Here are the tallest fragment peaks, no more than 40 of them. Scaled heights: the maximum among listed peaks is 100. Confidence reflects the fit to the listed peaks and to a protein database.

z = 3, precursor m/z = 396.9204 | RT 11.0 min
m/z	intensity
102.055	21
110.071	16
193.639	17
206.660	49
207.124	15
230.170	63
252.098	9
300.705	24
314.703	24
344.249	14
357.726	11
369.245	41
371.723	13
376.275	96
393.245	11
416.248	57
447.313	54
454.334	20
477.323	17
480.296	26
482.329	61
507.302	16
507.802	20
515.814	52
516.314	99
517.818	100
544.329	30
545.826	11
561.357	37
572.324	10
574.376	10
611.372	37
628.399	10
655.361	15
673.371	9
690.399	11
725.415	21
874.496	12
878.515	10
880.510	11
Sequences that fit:
#1 (+229.16)-RLGDAAK(+229.16) (prob. 95%)
Modified residues: a TMT 6/10/11-plex tag on the N-terminus and a TMT 6/10/11-plex tag on K7; Formula: C46[13C]8H95N13[15N]2O14; Calculated mass: 1187.7392 Da; Precursor mass error: +0.1 ppm; Cleavages seen: 4 of 6; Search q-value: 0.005; Measured neutral mass: 1187.739 Da; Stretches of unproven order: G3-A5
Assigned peaks:
102.055	21	?
110.071	16	?
193.639	17	b1++
206.660	49	?
207.124	15	?
230.170	63	intact tag
252.098	9	?
300.705	24	?
314.703	24	?
344.249	14	?
357.726	11	?
369.245	41	?
371.723	13	b5++
376.275	96	y1+
393.245	11	?
416.248	57	?
447.313	54	y2+
454.334	20	?
477.323	17	?
480.296	26	?
482.329	61	b2-NH3+
507.302	16	?
507.802	20	?
515.814	52	?
516.314	99	?
517.818	100	?
544.329	30	?
545.826	11	?
561.357	37	?
572.324	10	?
574.376	10	?
611.372	37	?
628.399	10	?
655.361	15	?
673.371	9	y5-NH3+
690.399	11	y5+
725.415	21	b5-NH3+
874.496	12	?
878.515	10	?
880.510	11	?

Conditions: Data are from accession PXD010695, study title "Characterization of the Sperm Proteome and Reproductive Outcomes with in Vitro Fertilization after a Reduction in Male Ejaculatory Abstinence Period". Organism of origin: Homo sapiens. Proteins were subjected to digestion with trypsin. How were the spectra acquired? On Orbitrap Fusion, using HCD.